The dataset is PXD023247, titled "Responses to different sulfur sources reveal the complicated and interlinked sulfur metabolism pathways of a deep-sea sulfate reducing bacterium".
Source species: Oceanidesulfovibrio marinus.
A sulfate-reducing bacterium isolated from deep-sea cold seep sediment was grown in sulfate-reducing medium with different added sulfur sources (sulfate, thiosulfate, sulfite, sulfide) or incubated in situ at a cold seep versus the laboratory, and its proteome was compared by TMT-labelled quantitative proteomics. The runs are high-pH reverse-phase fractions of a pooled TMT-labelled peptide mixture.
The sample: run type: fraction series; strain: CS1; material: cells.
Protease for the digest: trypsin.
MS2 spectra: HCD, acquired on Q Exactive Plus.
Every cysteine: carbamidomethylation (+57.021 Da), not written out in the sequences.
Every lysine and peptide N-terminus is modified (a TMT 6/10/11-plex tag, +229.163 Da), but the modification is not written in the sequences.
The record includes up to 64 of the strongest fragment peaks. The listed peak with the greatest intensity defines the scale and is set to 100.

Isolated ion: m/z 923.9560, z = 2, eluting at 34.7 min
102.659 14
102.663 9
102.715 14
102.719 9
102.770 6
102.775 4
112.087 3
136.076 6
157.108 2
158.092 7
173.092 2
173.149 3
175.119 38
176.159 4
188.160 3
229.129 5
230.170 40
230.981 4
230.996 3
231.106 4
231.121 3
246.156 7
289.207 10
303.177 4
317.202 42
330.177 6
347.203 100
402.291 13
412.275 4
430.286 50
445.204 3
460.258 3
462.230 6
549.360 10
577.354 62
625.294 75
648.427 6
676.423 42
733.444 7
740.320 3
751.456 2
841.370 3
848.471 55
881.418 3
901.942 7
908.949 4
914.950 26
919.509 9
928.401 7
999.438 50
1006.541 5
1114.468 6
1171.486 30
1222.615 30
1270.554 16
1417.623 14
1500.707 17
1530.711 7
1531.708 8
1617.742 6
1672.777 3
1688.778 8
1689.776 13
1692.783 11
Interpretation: SLFVGDASTDYDTAR 0.99
Chemical formula: C77[13C]4H124N19[15N]O29
Calculated mass: 1845.8948 Da
Matched intensity: 86%
Bonds covered: 14 of 14
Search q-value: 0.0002
Marked peaks:
102.659 14 ?
102.663 9 ?
102.715 14 ?
102.719 9 ?
102.770 6 ?
102.775 4 ?
112.087 3 immonium R-NH3
136.076 6 immonium Y
157.108 2 y1-H2O+
158.092 7 y1-NH3+
173.092 2 internal TA
173.149 3 ?
175.119 38 y1+
176.159 4 ?
188.160 3 ?
229.129 5 y2-NH3+
230.170 40 intact tag
230.981 4 ?
230.996 3 ?
231.106 4 ?
231.121 3 ?
246.156 7 y2+
289.207 10 a1+
303.177 4 ?
317.202 42 b1+
330.177 6 y3-NH3+
347.203 100 y3+
402.291 13 a2+
412.275 4 b2-H2O+
430.286 50 b2+
445.204 3 y4-NH3+
460.258 3 ?
462.230 6 y4+
549.360 10 a3+
577.354 62 b3+
625.294 75 y5+
648.427 6 a4+
676.423 42 b4+
733.444 7 b5+
740.320 3 y6+
751.456 2 ?
841.370 3 y7+
848.471 55 b6+
881.418 3 ?
901.942 7 ?
908.949 4 ?
914.950 26 parent-H2O++
919.509 9 b7+
928.401 7 y8+
999.438 50 y9+
1006.541 5 b8+
1114.468 6 y10+
1171.486 30 y11+
1222.615 30 b10+
1270.554 16 y12+
1417.623 14 y13+
1500.707 17 b12+
1530.711 7 y14+
1531.708 8 y14+ iso1
1617.742 6 ?
1672.777 3 b14+
1688.778 8 ?
1689.776 13 ?
1692.783 11 ?